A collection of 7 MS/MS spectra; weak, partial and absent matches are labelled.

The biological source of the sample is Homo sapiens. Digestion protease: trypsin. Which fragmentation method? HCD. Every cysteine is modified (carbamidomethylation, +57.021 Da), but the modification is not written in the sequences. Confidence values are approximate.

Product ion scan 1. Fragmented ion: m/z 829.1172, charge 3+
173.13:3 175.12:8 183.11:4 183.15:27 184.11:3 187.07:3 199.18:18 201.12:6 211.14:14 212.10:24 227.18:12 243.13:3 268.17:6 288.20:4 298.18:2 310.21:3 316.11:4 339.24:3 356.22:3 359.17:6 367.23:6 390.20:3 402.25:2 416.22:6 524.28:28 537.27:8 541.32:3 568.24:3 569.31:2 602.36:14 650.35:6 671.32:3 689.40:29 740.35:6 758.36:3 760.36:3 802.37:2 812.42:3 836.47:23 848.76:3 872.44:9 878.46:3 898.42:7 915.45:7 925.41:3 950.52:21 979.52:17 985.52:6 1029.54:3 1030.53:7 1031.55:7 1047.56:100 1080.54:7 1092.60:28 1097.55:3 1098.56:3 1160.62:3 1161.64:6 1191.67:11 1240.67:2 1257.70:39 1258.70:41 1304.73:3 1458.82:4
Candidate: LLEGEESR(+0.98)ISLPLPNFSSLNLR (prob. 99%)
Chemical formula: C110H181N29O36
Share of listed intensity explained: 75%
Protein: Vimentin (VIM, P08670)
Order not fixed by the main ion series: G4-E6, I9-L11, P12-L13, S18-L19
Fragment matches: 175.12 [y1], 288.20 [y2], 402.25 [y3], 602.36 [y5], 689.40 [y6], 836.47 [y7], 950.52 [y8], 1047.56 [y9], 524.28 [y9²⁺], 1257.70 [y11], 227.18 [b2], 356.22 [b3], 671.32 [b6], 758.36 [b7], 915.45 [b8], 1029.54 [y9-H2O], 1030.53 [y9-NH3], 1240.67 [y11-NH3], 740.35 [b7-H2O], 898.42 [b8-NH3], 1097.55 [b10-H2O], 199.18 [a2], 173.13 [internal IS-CO], 183.11 [internal IS-H2O], 183.15 [internal LP-CO], 184.11 [internal PN-CO], 187.07 [internal EG], 201.12 [internal IS], 211.14 [internal LP], 212.10 [internal PN], 243.13 [internal LE], 298.18 [internal SLP], 316.11 [internal EGE], 359.17 [internal PNF], 569.31 [internal PLPNF], 1098.56 [b10-H2O isotope], 1258.70 [y11 isotope]

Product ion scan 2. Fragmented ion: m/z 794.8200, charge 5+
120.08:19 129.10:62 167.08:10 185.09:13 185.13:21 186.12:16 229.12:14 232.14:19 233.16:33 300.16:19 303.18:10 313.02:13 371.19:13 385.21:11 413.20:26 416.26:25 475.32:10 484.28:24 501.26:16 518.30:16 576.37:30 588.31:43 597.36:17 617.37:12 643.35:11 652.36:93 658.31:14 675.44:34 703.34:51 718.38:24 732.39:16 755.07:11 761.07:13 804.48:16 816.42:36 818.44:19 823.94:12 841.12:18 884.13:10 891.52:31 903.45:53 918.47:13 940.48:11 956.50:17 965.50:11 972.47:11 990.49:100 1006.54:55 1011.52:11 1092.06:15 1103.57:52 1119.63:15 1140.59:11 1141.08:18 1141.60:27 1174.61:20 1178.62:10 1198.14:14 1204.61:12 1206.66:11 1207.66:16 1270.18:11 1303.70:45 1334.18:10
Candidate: LFKEVDGEGKPYYEVRLASVLGSEPSLDSEVTSKLK (prob. 90%)
Chemical formula: C178H285N43O59
Share of listed intensity explained: 49%
Protein: Dipeptidyl peptidase 3 (DPP3, Q9NY33)
Order not fixed by the main ion series: L1-E4, G7-E8, G9-K10, P11-V20, L21-E24, S33-K36
Fragment matches: 475.32 [y4], 576.37 [y5], 675.44 [y6], 804.48 [y7], 891.52 [y8], 1006.54 [y9], 1119.63 [y10], 1206.66 [y11], 1303.70 [y12], 652.36 [y12²⁺], 956.50 [y26³⁺], 518.30 [b4], 617.37 [b5], 732.39 [b6], 918.47 [b8], 1103.57 [b10], 761.07 [b20³⁺], 1334.18 [b24²⁺], 129.10 [y1-H2O], 643.35 [y12-H2O²⁺], 965.50 [y19-NH3²⁺], 186.12 [b3-H2O²⁺], 233.16 [a2], 167.08 [internal PS-H2O], 185.09 [internal PS], 185.13 [internal LA], 229.12 [internal EV], 120.08 [imm F], 1207.66 [y11 isotope]

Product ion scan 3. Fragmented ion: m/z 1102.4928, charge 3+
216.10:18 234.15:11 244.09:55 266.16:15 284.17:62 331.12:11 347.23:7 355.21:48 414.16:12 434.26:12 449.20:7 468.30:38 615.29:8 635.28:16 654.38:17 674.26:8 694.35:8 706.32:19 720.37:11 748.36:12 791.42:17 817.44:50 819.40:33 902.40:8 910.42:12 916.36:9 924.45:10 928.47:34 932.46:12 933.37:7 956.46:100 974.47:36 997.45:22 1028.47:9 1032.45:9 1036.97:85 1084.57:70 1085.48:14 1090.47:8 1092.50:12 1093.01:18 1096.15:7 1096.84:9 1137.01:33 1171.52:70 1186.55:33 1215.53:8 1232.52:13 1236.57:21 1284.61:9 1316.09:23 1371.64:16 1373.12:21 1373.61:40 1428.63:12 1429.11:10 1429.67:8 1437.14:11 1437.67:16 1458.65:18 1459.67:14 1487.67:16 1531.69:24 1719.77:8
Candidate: NESTQNCVVAEPEKMESSISSSSEEMSLSK at M+1 (prob. 90%)
Chemical formula: C131H218N36O57S3
Share of listed intensity explained: 43%
Protein: Alpha-S1-casein (CSN1S1, P47710)
Order not fixed by the main ion series: N1-E2, C7-V8, A10-E11, P12-E16, S18-I19, S23-M26, S29-K30
Fragment matches: 234.15 [y2], 347.23 [y3], 434.26 [y4], 910.42 [y8], 997.45 [y9], 1171.52 [y11], 1371.64 [y13], 1458.65 [y14], 1036.97 [y19²⁺], 1137.01 [y21²⁺], 1186.55 [y22²⁺], 1316.09 [y24²⁺], 1373.12 [y25²⁺], 1437.14 [y26²⁺], 1487.67 [y27²⁺], 244.09 [b2], 331.12 [b3], 933.37 [b8], 1032.45 [b9], 1232.52 [b11], 1028.47 [y19-NH3²⁺], 1092.50 [y20-H2O²⁺], 1428.63 [y26-NH3²⁺], 414.16 [b4-H2O], 1085.48 [b10-H2O], 216.10 [a2], 1096.15 [precursor-H2O³⁺], 1373.61 [y25²⁺ isotope]

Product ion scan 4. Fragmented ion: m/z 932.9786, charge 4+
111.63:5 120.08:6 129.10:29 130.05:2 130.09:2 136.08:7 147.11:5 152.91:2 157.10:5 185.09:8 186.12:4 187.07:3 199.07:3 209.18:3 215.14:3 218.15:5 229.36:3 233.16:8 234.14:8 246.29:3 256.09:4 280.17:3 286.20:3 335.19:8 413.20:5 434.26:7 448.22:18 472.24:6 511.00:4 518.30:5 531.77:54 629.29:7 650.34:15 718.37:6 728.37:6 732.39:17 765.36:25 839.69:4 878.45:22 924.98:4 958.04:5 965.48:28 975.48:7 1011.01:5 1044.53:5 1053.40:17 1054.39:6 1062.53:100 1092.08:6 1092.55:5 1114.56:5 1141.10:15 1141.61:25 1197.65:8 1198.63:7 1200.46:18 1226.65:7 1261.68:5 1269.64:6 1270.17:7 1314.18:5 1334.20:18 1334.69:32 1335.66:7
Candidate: LFKEVDGEGKPYYEVRLASVLGSEPSLDSEVTSK (prob. 90%)
Chemical formula: C166H262N40O57
Share of listed intensity explained: 67%
Protein: Dipeptidyl peptidase 3 (DPP3, Q9NY33)
Order not fixed by the main ion series: L1-E4, V5-D6, G7-G9, K10-V20, G22-E24, S29-E30
Fragment matches: 147.11 [y1], 234.14 [y2], 335.19 [y3], 434.26 [y4], 650.34 [y6], 765.36 [y7], 878.45 [y8], 965.48 [y9], 1062.53 [y10], 531.77 [y10²⁺], 518.30 [b4], 732.39 [b6], 975.48 [b9], 1141.10 [b20²⁺], 1197.65 [b21²⁺], 1334.20 [b24²⁺], 129.10 [y1-H2O], 130.09 [y1-NH3], 1044.53 [y10-H2O], 186.12 [b3-H2O²⁺], 233.16 [a2], 157.10 [internal PS-CO], 185.09 [internal PS], 187.07 [internal GE], 413.20 [internal PSLD], 472.24 [internal KEVD], 120.08 [imm F], 136.08 [imm Y], 1334.69 [b24²⁺ isotope]

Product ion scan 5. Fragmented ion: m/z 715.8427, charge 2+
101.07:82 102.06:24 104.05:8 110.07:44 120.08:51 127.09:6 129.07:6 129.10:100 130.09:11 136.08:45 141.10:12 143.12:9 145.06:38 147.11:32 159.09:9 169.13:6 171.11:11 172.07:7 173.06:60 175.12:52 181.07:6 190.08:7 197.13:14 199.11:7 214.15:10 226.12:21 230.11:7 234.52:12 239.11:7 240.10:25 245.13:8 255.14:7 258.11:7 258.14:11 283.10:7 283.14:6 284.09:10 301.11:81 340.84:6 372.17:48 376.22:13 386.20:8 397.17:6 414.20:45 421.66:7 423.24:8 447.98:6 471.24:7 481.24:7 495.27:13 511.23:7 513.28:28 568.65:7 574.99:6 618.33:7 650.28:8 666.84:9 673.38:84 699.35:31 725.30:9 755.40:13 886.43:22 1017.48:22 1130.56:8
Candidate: (+43.01)-EQIMMLEHTQK (prob. 99%)
Chemical formula: C59H99N17O20S2
Share of listed intensity explained: 54%
Protein: Guanylate-binding protein 6 (GBP6, Q6ZN66)
Order not fixed by the main ion series: L6-E7, T9-Q10
Fragment matches: 147.11 [y1], 376.22 [y3], 513.28 [y4], 755.40 [y6], 886.43 [y7], 1017.48 [y8], 1130.56 [y9], 173.06 [b1], 301.11 [b2], 414.20 [b3], 129.10 [y1-H2O], 130.09 [y1-NH3], 258.14 [y2-NH3], 495.27 [y4-H2O], 283.10 [b2-H2O], 284.09 [b2-NH3], 397.17 [b3-NH3], 145.06 [a1], 386.20 [a3], 481.24 [internal LEHT], 511.23 [internal MLEH], 101.07 [imm Q], 102.06 [imm E], 104.05 [imm M], 110.07 [imm H]

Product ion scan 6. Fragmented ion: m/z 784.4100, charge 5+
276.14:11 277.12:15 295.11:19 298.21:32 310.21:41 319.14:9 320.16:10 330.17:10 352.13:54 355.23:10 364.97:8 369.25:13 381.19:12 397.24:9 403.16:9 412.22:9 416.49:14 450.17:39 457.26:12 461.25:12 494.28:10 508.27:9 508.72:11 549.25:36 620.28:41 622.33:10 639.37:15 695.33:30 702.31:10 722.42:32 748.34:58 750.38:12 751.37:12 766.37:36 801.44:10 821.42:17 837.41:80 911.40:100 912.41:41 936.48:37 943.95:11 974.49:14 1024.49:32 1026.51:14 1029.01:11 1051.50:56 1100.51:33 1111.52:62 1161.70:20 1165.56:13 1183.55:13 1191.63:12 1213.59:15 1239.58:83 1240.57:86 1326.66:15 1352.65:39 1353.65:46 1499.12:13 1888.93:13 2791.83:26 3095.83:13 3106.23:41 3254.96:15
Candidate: PSSTSSASALYGQ(+0.98)PLLLSVPKHKLTLESLYQAVCDR (prob. 50%) or PSSTSSASALYGQPLLLSVPKHKLTLESLYQAVCDR at M+1 (prob. 35%)
Deamidation and a 13C precursor both add about 1 Da.
Protein: Ubiquitin carboxyl-terminal hydrolase 4 (USP4, Q13107)
Fragment matches, assuming the first: 450.17 [y3], 549.25 [y4], 620.28 [y5], 748.34 [y6], 911.40 [y7], 1024.49 [y8], 1111.52 [y9], 1240.57 [y10], 1353.65 [y11], 330.17 [internal LES], 397.24 [internal LSVP], 457.26 [internal LTLE]

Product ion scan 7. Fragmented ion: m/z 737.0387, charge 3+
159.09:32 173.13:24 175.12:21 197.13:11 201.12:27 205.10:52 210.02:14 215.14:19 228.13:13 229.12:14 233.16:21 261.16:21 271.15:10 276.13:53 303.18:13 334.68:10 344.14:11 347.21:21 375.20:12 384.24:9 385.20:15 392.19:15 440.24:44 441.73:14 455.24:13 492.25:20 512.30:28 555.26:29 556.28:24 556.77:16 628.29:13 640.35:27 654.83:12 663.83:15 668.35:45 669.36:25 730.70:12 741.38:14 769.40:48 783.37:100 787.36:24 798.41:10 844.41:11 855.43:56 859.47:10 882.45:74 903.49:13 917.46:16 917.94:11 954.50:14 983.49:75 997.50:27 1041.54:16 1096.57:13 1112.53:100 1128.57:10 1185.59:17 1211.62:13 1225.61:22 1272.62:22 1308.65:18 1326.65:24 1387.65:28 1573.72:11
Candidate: NRLQQELDDLTVDLDHQR at M+1 (prob. 90%)
Chemical formula: C91H150N30O34
Share of listed intensity explained: 60%
Protein: Myosin-10 (MYH10, P35580)
Order not fixed by the main ion series: N1-R2, L7-D8
Fragment matches: 175.12 [y1], 303.18 [y2], 440.24 [y3], 555.26 [y4], 668.35 [y5], 334.68 [y5²⁺], 783.37 [y6], 392.19 [y6²⁺], 882.45 [y7], 441.73 [y7²⁺], 983.49 [y8], 492.25 [y8²⁺], 1096.57 [y9], 271.15 [b2], 384.24 [b3], 512.30 [b4], 640.35 [b5], 769.40 [b6], 385.20 [b6²⁺], 997.50 [b8], 1112.53 [b9], 556.77 [b9²⁺], 1225.61 [b10], 663.83 [b11²⁺], 1308.65 [b11-H2O], 654.83 [b11-H2O²⁺], 730.70 [precursor-H2O³⁺], 173.13 [internal TV-CO], 197.13 [internal LT-H2O], 201.12 [internal TV], 215.14 [internal LT], 229.12 [internal LD], 344.14 [internal LDD]